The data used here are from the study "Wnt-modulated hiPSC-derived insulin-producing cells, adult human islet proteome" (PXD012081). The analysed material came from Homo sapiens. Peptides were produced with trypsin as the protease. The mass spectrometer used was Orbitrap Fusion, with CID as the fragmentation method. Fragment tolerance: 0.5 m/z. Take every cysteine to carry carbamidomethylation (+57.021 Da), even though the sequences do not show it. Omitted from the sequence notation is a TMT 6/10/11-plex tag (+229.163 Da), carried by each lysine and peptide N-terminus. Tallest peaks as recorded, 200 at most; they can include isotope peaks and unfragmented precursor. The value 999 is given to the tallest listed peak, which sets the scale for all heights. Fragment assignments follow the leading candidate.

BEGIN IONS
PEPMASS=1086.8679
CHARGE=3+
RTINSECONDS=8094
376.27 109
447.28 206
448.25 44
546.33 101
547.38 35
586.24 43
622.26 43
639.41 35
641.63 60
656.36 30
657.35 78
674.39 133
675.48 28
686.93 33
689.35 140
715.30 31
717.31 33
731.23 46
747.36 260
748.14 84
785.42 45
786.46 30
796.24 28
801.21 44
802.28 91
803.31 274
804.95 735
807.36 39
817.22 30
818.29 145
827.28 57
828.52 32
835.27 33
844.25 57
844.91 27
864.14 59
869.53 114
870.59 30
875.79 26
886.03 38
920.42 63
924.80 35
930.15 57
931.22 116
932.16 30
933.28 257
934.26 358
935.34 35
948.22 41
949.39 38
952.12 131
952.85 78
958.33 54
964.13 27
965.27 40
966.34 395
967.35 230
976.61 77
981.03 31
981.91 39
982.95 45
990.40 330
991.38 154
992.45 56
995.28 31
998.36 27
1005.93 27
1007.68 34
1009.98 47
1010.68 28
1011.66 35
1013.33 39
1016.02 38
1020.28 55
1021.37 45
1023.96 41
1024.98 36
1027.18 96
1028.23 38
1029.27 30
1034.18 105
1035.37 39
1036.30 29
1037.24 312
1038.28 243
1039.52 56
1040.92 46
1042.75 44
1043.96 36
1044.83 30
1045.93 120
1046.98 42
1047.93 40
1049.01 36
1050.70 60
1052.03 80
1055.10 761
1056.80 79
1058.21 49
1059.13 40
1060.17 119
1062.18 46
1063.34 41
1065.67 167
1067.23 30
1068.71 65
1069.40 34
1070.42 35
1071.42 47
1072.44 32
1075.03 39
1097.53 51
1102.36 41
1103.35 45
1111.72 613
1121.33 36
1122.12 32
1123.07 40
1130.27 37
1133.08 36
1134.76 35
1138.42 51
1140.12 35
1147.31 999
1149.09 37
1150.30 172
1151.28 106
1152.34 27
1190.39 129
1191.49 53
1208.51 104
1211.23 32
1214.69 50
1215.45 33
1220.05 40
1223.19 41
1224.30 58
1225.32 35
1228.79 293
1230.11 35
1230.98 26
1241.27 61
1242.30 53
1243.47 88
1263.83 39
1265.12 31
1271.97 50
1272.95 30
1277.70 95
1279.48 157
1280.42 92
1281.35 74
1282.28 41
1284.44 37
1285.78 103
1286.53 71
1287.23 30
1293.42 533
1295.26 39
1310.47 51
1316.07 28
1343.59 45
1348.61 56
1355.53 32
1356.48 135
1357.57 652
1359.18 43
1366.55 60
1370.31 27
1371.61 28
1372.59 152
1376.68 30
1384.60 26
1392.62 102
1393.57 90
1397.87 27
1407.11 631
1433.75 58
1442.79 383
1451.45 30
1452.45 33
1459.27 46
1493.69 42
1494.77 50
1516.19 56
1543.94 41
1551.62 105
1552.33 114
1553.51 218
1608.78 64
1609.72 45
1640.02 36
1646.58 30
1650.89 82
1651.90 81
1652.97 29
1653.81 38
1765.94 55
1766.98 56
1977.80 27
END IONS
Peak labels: 376.27 (y1) | 447.28 (y2) | 546.33 (y3) | 674.39 (y4) | 803.31 (y5) | 966.34 (y6) | 1037.24 (y7) | 1279.48 (y9) | 1392.62 (y10) | 1977.80 (y15) | 586.24 (b3) | 933.28 (b6) | 1121.33 (b8) | 747.36 (b11(2+)) | 804.95 (b12(2+)) | 869.53 (b13(2+)) | 934.26 (b14(2+)) | 990.40 (b15(2+)) | 1055.10 (b16(2+)) | 1111.72 (b17(2+)) | 1147.31 (b18(2+)) | 1228.79 (b19(2+)) | 1293.42 (b20(2+)) | 1357.57 (b21(2+)) | 1407.11 (b22(2+)) | 844.25 (b5-18) | 1045.93 (b16-18(2+)) | 1190.39 (y19-17(2+) or y19-18(2+)) | 448.25 (y2+i) | 547.38 (y3+i) | 675.48 (y4+i) | 967.35 (y6+i) | 1038.28 (y7+i) | 1280.42 (y9+i) | 1393.57 (y10+i)
Best match: AREEFASTCPDDEEIELAYEQVAK (confidence 99%)
Modifications: only the fixed ones; Calculated mass: 3257.5804 Da; Error: +0.5 ppm; Matched intensity: 51%; Backbone bonds with an ion: 17 of 23; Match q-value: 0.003; Precursor neutral mass: 3257.582 Da; Peptide ends: one end was not made by the enzyme; Residues the ladder does not order: A1-E3, E4-A6, S7-T8, P10-D11